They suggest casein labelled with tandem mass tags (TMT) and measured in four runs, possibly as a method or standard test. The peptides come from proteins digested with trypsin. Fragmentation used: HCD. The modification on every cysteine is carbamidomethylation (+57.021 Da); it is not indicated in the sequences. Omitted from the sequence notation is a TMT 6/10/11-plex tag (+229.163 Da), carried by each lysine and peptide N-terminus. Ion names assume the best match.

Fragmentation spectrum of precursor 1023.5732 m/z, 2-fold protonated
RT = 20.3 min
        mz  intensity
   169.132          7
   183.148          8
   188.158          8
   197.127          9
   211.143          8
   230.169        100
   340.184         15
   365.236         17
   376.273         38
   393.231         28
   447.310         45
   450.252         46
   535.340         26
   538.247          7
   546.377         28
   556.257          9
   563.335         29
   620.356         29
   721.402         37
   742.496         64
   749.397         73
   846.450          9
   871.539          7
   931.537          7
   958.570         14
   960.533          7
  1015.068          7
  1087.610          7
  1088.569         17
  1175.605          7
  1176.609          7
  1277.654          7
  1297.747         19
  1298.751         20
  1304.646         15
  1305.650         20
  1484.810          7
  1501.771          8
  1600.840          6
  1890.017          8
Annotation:
ion	m/z
y1 +K	376.273
y2 +A	447.310
y3 +V	546.377
y5 +PV	742.496
y6 +E	871.539
y7 +S	958.570
y8 +E	1087.610
y10 +PL	1297.747
b1 +Y	393.231
b2 +G	450.252
b3 +I	563.335
b4 +G	620.356
b5 +E	749.397
b6 +P	846.450
b8 +LE	1088.569
b9 +S	1175.605
b10 +E	1304.646
a1	365.236
a3	535.340
a5	721.402
parent-NH3^2	1015.068
internal PV-CO	169.132
internal PL-CO	183.148
internal PV	197.127
internal PL	211.143
internal EPL	340.184
internal PLESE	556.257
whole tag	230.169
b9 13C	1176.609
y10 13C	1298.751
b10 13C	1305.650
Putative peptide: YGIGEPLESEPVVAK - secure
Molecular formula: C88[13C]8H154N18[15N]2O28
Share of listed intensity explained: 92%
Bond coverage: 13 of 14
Order not fixed by the main ion series: P11-V12